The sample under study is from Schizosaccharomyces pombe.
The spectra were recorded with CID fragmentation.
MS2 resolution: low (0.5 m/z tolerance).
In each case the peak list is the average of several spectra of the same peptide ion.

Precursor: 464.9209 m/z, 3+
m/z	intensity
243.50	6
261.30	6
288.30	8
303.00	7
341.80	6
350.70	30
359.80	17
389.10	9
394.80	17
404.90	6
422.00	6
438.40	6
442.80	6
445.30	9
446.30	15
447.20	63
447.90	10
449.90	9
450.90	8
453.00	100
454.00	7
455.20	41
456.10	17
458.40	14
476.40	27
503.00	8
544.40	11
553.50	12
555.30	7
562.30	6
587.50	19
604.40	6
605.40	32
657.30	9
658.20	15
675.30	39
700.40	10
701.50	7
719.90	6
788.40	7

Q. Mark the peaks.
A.
mz,ion
288.30,y2 +LR
389.10,y3 +T
476.40,y4 +S
605.40,y5 +E
359.80,y6++ +I
562.30,b5
675.30,b6 +I
788.40,b7 +I
394.80,b7++
503.00,b9++ +ES
553.50,b10++ +T
657.30,b6-H2O
458.40,y4-H2O or b4-NH3
544.40,b5-H2O or b10-H2O++

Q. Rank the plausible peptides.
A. VNNFSIIESTLR 99%

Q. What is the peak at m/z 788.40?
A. m/z 788.40, ion b7, the first 7 residues (VNNFSII), charge 1+.

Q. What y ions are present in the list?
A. y2, y3, y4, y5 and y6.

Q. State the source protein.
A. Homocitrate synthase, mitochondrial (lys4, Q9Y823), residues 32 to 43.